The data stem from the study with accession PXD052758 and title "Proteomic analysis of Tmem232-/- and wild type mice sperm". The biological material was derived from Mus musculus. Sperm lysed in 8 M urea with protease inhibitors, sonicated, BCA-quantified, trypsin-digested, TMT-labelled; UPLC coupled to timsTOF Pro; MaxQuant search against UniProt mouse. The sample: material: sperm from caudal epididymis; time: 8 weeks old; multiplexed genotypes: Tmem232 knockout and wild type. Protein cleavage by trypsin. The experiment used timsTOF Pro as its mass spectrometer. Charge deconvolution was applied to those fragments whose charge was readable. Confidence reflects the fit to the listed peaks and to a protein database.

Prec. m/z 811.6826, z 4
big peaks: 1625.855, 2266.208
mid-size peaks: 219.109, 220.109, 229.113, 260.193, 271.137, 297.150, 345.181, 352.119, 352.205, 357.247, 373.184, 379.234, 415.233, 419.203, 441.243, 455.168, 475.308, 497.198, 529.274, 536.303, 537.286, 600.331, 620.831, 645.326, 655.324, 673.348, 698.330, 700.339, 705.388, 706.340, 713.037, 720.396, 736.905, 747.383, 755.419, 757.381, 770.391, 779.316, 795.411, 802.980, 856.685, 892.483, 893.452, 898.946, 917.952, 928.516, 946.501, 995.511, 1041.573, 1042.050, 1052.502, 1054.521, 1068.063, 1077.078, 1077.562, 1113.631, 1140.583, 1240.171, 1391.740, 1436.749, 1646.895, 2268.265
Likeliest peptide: AFATAFGVNVLAANIHHPTLGMTGSGIHTPLK
Assignment confidence: 0.90
Alternatives: none close
Modifications: none
Formula: C147H231N41O40S
Bond coverage: 10 of 31
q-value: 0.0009
Measured neutral mass: 3242.701 Da
Peak labels: {"y(2)": 260.193, "y(3)": 357.247, "y(15)++": 755.419, "y(16)": 1646.895, "y(17)++": 892.483, "y(21)++": 1077.078, "y(22)": 2266.208, "y(24)++": 1240.171, "y(27)++": 1391.740, "b(2)": 219.109, "b(30)+++": 995.511, "y(21)-H2O++": 1068.063, "b(4)-H2O": 373.184, "b(8)-H2O": 747.383}